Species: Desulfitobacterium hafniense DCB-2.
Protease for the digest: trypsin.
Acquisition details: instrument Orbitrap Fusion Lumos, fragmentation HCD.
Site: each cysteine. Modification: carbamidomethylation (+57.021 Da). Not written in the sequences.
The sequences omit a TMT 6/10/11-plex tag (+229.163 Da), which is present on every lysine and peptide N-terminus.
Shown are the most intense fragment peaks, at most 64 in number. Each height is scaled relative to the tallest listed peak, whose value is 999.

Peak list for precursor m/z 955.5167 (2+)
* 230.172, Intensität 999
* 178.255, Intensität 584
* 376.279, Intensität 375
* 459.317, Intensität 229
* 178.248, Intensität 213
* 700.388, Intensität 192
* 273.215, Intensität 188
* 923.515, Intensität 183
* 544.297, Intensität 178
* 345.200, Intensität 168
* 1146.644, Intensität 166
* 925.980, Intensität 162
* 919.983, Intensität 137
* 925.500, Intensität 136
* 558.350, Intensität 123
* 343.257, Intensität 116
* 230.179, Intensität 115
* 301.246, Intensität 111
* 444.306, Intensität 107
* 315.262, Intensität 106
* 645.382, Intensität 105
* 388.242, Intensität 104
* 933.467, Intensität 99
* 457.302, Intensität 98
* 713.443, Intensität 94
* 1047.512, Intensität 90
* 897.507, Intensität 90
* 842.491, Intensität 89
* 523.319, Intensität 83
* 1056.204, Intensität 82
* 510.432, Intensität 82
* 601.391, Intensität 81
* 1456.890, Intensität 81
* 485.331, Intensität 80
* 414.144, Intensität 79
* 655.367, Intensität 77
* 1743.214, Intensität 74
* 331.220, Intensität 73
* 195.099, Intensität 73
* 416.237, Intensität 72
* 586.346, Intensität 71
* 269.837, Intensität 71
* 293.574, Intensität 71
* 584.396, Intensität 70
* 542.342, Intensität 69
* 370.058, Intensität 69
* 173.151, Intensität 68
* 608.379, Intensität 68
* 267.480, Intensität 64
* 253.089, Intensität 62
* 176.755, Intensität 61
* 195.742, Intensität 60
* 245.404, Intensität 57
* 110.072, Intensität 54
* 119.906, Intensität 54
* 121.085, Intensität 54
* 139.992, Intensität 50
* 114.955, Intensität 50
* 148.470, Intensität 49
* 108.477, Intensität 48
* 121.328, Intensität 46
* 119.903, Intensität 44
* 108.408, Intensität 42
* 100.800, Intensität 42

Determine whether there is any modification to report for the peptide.
Yes. Modification(s): oxidation on M11.

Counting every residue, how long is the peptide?
Peptide length = 12 residues.

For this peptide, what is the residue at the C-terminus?
The residue is lysine (K).

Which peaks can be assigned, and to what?
intact tag at 230.172, a1 at 315.262, b1 at 343.257, y1 at 376.279, b2 at 457.302, y2-CH4SO at 459.317, y2 at 523.319, a3 at 558.350, b3 at 586.346, y4-CH4SO at 645.382, b4 at 700.388, a6 at 897.507, precursor-CH4SO++ at 923.515, b6 at 925.500, y8-CH4SO at 1146.644

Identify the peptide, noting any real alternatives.
INENPQYIADM(ox)K
Confidence in the match: very high

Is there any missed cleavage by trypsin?
Zero missed sites.

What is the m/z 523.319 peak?
The m/z 523.319 peak is y2, meaning the last 2 residues (MK), charge 1+.

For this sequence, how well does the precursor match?
The error is +8.8 ppm, given a calculated m/z of 955.5083.